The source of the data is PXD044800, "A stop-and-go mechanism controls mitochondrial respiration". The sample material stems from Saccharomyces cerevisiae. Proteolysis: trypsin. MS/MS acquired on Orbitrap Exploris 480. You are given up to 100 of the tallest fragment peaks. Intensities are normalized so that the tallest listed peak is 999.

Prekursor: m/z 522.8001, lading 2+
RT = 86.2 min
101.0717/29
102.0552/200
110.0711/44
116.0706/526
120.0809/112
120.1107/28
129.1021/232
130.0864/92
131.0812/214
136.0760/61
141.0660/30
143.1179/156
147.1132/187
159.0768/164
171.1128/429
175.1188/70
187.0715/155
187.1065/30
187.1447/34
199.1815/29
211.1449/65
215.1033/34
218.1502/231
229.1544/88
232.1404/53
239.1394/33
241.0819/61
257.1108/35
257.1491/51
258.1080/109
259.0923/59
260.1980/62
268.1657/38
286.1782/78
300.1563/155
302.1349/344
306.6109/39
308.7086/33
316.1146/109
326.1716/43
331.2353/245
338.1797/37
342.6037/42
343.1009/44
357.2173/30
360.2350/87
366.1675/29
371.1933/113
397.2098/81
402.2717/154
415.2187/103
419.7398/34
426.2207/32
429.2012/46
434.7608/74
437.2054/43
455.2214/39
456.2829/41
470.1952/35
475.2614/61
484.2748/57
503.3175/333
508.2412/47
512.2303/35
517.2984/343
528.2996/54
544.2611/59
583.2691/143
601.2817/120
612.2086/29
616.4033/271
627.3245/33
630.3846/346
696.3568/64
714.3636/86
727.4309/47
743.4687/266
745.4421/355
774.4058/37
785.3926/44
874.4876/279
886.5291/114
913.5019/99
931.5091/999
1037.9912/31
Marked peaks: imm(E) = 102.06; y1-H2O = 129.10; y1-NH3 = 130.09; a2 = 143.12; y1 = 147.11; internal GE-CO = 159.08; b2 = 171.11; internal GE = 187.07; y2 = 218.15; internal EE-H2O = 241.08; internal EE = 259.09; internal LTA-H2O = 268.17; internal LTA = 286.18; b3 = 300.16; y6++ = 308.71; internal GEE = 316.11; y3 = 331.24; y4 = 402.27; internal ELTA = 415.22; b4 = 429.20; y5 = 503.32; y6 = 616.40; b7-H2O = 696.36; b7 = 714.36; y7-H2O = 727.43; y7 = 745.44; y8 = 874.49; y9-H2O = 913.50; y9 = 931.51
Candidate: LGEELTAIAK, very strong
PTMs: none; Chemical formula: C46H81N11O16; Monoisotopic mass: 1043.5863 Da; Intensity explained: 54%; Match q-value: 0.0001; From protein: Small ribosomal subunit protein uS7m (RSM7, P47150)